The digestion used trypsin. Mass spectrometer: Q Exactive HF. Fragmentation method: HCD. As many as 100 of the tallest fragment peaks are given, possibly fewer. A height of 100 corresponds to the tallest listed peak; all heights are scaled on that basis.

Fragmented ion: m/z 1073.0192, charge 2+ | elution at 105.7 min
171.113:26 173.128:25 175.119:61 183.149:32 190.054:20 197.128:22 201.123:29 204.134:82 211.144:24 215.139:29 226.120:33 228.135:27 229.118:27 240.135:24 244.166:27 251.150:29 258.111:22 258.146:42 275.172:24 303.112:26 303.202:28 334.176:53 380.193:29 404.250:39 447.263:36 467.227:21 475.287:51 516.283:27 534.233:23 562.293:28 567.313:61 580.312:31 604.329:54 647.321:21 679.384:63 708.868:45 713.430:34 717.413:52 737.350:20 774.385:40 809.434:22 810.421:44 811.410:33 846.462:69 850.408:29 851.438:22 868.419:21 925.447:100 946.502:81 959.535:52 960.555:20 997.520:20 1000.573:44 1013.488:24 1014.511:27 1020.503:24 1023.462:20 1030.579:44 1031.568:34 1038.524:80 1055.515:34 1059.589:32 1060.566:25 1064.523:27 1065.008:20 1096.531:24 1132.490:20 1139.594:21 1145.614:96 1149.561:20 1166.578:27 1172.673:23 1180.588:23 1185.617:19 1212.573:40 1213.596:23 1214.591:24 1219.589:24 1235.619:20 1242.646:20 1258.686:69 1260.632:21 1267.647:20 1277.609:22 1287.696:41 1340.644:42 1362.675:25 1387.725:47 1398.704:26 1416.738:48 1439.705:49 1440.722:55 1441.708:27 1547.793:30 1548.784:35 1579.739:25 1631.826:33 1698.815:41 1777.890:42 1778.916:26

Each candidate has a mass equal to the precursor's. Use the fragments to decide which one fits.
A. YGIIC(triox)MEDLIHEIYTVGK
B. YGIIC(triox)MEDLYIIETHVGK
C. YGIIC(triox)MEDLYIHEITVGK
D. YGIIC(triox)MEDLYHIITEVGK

Answer: A (YGIIC(triox)MEDLIHEIYTVGK). Ion matches (b and y): 15 for A, 11 for B, 12 for C and 11 for D.

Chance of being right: 0.90
Assigned peaks:
204.13	y2
240.14	int. TVG-H2O
258.15	int. TVG
303.20	y3
334.18	b3
380.19	int. IHE
404.25	y4
447.26	b4
567.31	y5
708.87	y12^2
774.39	y13^2
809.43	y7
946.50	y8
1059.59	y9
1064.52	p-NH3^2
1172.67	y10
1287.70	y11
1398.70	y12-H2O
1416.74	y12
1547.79	y13
1548.78	y13 iso1